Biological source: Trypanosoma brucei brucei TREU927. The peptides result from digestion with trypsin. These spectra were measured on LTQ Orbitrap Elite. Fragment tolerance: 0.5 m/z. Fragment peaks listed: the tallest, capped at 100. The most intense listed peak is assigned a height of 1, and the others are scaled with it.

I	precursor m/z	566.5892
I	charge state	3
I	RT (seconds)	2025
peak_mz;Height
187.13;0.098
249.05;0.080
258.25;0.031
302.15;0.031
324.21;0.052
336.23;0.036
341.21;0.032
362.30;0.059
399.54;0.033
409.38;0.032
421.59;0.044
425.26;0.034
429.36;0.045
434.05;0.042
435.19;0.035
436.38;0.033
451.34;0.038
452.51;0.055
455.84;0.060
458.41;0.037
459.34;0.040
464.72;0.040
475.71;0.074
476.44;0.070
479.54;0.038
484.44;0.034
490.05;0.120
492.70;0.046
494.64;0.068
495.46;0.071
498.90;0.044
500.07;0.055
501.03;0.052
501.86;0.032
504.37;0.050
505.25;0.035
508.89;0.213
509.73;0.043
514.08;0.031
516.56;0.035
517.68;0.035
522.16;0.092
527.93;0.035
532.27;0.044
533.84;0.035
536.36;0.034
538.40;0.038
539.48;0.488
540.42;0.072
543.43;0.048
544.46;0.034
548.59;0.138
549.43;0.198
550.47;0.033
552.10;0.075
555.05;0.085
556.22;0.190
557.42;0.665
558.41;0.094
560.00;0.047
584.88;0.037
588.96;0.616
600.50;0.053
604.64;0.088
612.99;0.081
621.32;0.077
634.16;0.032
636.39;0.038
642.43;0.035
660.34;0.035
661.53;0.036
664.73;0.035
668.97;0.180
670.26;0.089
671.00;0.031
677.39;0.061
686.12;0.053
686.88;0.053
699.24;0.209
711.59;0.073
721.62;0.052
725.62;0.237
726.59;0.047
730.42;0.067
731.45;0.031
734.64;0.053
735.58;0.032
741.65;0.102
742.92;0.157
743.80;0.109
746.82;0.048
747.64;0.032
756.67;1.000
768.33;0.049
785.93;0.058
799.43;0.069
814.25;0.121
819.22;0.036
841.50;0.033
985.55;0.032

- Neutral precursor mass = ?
  Take the m/z, subtract 1.00728, multiply what remains by 3, and you get 1696.746 Da.

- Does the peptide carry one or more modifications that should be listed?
  No modifications to list.

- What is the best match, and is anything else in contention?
  ADDGYVGYDSVPFHR
Match probability: 99%

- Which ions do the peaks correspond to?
  187.13 = b2+, 302.15 = b3+, 459.34 = y3+, 522.16 = b5+, 539.48 = y9++, 556.22 = y4+, 588.96 = y10++, 621.32 = b6+, 670.26 = y11++, 699.24 = y12++, 756.67 = y13++, 814.25 = y14++

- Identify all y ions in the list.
  y3, y4, y9, y10, y11, y12, y13 and y14.

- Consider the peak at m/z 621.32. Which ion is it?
  The signal at m/z 621.32 is annotated b6+: the first 6 residues (ADDGYV), charge 1+.